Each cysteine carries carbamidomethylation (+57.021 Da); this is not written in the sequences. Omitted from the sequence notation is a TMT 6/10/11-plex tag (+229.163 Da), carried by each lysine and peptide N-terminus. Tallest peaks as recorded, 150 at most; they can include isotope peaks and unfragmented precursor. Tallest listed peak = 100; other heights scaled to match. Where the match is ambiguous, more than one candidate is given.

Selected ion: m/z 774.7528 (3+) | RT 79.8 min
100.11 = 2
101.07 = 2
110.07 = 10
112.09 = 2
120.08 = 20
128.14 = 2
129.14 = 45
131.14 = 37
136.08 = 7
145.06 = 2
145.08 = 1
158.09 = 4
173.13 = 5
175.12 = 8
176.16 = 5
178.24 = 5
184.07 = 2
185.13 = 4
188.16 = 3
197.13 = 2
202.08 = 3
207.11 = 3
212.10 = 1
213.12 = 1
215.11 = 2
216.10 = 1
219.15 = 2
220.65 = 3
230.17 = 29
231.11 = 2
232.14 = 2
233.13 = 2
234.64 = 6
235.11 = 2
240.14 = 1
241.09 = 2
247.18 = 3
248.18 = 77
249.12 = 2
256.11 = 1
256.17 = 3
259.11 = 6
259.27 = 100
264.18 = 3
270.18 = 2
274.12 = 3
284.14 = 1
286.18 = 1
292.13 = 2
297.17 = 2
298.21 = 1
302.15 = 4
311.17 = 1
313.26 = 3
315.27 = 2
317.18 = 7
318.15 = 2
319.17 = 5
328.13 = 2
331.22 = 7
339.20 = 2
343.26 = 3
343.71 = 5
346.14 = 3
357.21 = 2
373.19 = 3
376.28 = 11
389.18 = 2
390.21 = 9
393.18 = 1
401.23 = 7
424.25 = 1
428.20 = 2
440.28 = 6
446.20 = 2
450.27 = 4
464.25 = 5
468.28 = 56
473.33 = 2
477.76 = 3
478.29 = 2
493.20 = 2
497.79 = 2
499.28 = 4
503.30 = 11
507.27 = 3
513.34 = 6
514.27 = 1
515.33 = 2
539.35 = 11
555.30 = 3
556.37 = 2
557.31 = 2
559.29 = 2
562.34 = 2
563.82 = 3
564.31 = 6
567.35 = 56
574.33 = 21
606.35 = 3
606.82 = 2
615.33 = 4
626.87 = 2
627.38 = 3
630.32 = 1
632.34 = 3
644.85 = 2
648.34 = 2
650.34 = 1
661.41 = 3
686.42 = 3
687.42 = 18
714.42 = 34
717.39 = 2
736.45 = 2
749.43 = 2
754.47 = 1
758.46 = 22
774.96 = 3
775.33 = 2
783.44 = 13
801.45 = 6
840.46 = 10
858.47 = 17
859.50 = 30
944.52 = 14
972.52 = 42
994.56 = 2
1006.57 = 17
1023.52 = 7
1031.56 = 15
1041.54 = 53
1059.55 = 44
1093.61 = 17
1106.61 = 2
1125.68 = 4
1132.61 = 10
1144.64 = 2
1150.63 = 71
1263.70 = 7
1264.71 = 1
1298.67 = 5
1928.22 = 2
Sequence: THVFSGNSIGSFTALALASGR
Probability correct: 99%
Modifications: only the fixed ones
Molecular formula: C100[13C]4H165N28[15N]O31
Monoisotopic mass: 2321.2331 Da
Error: +1.5 ppm
Share of listed intensity explained: 70%
Cleavages seen: 20 of 20
Protein: Putative sporulation hydrolase CotR (cotR, O06996)
Order not fixed by the main ion series: none
Peaks accounted for: immonium H (110.07), immonium R-NH3 (112.09), immonium F (120.08), tag reporter (128.14), tag reporter (129.14), tag reporter (131.14), int. SG (145.06), y1-NH3 (158.09), y1 (175.12), int. NS-H2O (184.07), int. AL (185.13), int. NS (202.08), int. FS-CO (207.11), y2-NH3 (215.11), int. ASG (216.10), cleaved tag (230.17), int. FT-H2O (231.11), y2 (232.14), b2++ (234.64), int. FS (235.11), int. SGN-H2O (241.09), int. FT (249.12), int. ALA (256.17), int. SGN (259.11), int. FSG-H2O (274.12), int. TAL (286.18), int. FSG (292.13), int. LAL (298.21), y3-NH3 (302.15), y3 (319.17), b1 (331.22), int. SGNS (346.14), int. TALA (357.21), y4-NH3 (373.19), y4 (390.21), int. GSFT (393.18), b5++ (401.23), a2 (440.28), b2-H2O (450.27), b2 (468.28), b7-H2O++ (477.76), y5 (503.30), a3 (539.35), y6-NH3 (557.31), b3 (567.35), y6 (574.33), b10-NH3++ (606.82), b10++ (615.33), a4 (686.42), y7 (687.42), b4 (714.42), y8 (758.46), b5-H2O (783.44), b5 (801.45), b6-H2O (840.46), b6 (858.47), y9 (859.50), a7 (944.52), b7 (972.52), y10 (1006.57), a8 (1031.56), b8-H2O (1041.54), b8 (1059.55), y11 (1093.61), y12-H2O (1132.61), y12 (1150.63), y13 (1263.70), y13 isotope (1264.71), b11-H2O (1298.67)

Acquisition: The sample was obtained from Bacillus subtilis PY79. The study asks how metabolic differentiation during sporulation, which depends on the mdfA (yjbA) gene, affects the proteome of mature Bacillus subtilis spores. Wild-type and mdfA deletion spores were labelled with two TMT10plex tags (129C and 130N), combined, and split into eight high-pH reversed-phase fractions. The sample: strain: PY79; material: mature spores; extract: high pH reversed-phase peptide fraction; fraction: 8. The proteins underwent trypsin digestion. Instrument used: Orbitrap Fusion.